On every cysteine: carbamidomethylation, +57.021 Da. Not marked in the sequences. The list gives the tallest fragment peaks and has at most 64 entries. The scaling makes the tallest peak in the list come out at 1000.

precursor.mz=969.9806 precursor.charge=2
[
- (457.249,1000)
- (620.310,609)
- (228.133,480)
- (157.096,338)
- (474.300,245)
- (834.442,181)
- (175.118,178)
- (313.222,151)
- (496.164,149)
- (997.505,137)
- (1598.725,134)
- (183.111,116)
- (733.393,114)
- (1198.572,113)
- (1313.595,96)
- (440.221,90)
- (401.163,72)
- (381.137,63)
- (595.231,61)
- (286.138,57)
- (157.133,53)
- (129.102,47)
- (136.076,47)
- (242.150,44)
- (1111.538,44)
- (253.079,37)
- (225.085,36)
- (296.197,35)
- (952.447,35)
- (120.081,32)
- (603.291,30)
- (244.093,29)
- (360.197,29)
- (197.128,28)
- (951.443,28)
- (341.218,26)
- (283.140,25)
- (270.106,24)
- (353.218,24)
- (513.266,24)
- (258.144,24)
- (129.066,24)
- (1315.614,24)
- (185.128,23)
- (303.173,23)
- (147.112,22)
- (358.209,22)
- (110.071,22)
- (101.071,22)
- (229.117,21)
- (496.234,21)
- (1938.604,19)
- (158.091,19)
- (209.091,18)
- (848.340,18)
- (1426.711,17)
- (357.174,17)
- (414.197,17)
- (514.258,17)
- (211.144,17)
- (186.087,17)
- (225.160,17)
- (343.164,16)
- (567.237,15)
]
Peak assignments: 457.249 = y4, 620.310 = y5, 228.133 = b3, 157.096 = b2, 834.442 = y7, 175.118 = y1, 313.222 = a4, 997.505 = y8, 1598.725 = y14, 733.393 = y6, 1198.572 = y10, 1313.595 = y11, 440.221 = y4-NH3, 401.163 = int. N(+0.98)GLD, 286.138 = int. LN(+0.98)G, 157.133 = int. AL-CO, 129.102 = a2, 136.076 = imm Y, 242.150 = int. GAL, 1111.538 = y9, 603.291 = y5-NH3, 360.197 = y3, 341.218 = b4, 283.140 = int. PGQ, 513.266 = b6, 129.066 = int. GA, 185.128 = int. AL, 303.173 = y2, 101.071 = imm Q, 229.117 = int. LN(+0.98), 496.234 = b6-NH3, 158.091 = y1-NH3, 357.174 = int. GALN(+0.98), 186.087 = int. GQ
First choice: VGALN(+0.98)GLDSNYTIYPGQR - 95%
Formula: C85H131N23O29; Precursor error: -0.9 ppm; Share of listed intensity explained: 78%; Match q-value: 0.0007; Measured neutral mass: 1937.947 Da; Order not fixed by the main ion series: V1-G2, N5-G6

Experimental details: The protease here was trypsin. Instrument of acquisition: Q Exactive. Where isotope peaks gave a fragment's charge, it was converted to its singly charged m/z.